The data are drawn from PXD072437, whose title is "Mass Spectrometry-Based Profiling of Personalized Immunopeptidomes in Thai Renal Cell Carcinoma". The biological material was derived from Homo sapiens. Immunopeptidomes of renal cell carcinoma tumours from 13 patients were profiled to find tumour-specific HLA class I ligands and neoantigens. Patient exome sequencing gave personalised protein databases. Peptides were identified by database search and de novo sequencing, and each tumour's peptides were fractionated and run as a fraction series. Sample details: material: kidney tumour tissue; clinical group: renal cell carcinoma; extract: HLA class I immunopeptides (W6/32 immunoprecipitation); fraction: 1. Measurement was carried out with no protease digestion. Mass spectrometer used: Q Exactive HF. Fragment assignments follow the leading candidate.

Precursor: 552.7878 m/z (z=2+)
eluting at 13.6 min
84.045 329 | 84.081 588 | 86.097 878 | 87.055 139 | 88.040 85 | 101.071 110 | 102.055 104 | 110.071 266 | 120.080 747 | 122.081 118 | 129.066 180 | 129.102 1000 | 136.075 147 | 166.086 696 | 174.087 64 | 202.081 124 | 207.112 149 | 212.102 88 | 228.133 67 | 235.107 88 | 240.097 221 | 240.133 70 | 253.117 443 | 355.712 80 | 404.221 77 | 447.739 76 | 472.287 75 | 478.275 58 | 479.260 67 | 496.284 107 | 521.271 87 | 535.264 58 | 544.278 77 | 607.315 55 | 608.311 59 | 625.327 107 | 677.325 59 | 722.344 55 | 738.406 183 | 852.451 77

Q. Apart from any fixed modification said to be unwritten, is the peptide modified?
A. Yes, the peptide bears cyclisation to pyroglutamate on the N-terminus.

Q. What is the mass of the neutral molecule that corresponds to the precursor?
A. 1103.561 Da, the result of (m/z minus 1.00728) times 2.

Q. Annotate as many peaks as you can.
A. y(1) = 166.09, y(2) = 253.12, b(2) = 240.10, b(4) = 496.28, b(5) = 625.33, b(6) = 738.41, b(7) = 852.45, y(2)-H2O = 235.11, b(4)-H2O = 478.28, b(4)-NH3 = 479.26, b(4)-NH3²⁺ = 240.13, b(5)-H2O = 607.32, a(1) = 84.05, a(2) = 212.10, NS-CO internal = 174.09, NS internal = 202.08, LN internal = 228.13, imm K-NH3 = 84.08, imm L/I = 86.10, imm N = 87.06, imm Q = 101.07, imm E = 102.06, imm F = 120.08

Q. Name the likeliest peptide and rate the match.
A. [Gln->pyro-Glu]-QQKKELNSF
Conf.: secure

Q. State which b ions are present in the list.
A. b2, b4, b5, b6 and b7.

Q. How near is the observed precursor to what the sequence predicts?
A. The m/z calculates to 552.7878, so the error is -0.1 ppm.

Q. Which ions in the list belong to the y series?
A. y1 and y2.